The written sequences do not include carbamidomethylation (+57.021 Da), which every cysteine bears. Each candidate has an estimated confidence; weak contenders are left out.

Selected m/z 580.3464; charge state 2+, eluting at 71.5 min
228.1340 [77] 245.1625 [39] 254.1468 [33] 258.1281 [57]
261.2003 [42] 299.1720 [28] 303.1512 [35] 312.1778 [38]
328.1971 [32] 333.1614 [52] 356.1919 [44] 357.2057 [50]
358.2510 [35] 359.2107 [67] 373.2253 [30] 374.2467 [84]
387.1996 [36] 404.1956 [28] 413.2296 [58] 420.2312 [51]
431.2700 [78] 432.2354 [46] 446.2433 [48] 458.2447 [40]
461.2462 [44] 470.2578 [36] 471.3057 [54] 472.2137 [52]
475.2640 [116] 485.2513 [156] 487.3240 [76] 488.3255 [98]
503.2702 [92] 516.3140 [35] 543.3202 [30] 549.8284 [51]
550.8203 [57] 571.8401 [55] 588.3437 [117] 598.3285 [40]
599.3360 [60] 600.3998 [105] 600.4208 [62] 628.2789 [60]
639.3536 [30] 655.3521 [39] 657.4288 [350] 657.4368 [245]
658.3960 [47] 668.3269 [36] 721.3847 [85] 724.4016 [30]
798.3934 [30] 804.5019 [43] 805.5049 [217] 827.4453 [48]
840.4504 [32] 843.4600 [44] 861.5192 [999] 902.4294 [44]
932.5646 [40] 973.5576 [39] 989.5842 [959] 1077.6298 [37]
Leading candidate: AVGAGFGLINIK
Posterior probability: 0.99
Not ruled out: n/a
Modified residues: none
Chemical formula: C54H90N14O14
Calculated monoisotopic mass: 1158.6761 Da
Mass error: +1.9 ppm
Share of listed intensity explained: 57%
Bond coverage: 8 of 11
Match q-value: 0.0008
Protein match: Outer membrane protein beta-barrel domain-containing protein (SAMN05444388_104137, A0A1M5MDL2)
Observed mass: 1158.678 Da
Assignments: 374.2467 y3+ +NIK; 487.3240 y4+ +I; 600.3998 y5+ +L; 657.4288 y6+ +G; 804.5019 y7+ +F; 861.5192 y8+ +G; 431.2700 y8++; 932.5646 y9+ +A; 989.5842 y10+ +G; 228.1340 b3+ +AVG; 299.1720 b4+ +A; 356.1919 b5+ +G; 503.2702 b6+ +F; 485.2513 b6-H2O+; 655.3521 b8-H2O+; 328.1971 a5+; 475.2640 a6+; 571.8401 prec-NH3++

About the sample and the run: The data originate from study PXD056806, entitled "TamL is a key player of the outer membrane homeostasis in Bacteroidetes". Biological source: Flavobacterium johnsoniae. Sample conditions: medium: CYE medium. Proteins were proteolysed with trypsin. Recorded on timsTOF Pro.